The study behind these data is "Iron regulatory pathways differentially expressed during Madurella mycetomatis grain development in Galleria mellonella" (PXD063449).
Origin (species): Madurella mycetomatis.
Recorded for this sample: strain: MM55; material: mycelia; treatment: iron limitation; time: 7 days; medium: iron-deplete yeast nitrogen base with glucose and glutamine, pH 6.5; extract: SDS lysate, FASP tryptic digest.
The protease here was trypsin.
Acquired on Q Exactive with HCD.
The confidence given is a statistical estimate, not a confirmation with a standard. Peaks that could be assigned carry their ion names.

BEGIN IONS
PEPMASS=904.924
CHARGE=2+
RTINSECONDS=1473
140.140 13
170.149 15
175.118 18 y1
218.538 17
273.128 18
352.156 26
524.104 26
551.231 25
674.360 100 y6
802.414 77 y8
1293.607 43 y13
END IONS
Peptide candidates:
- STAQGASSTTDGAPGPTFR	0.60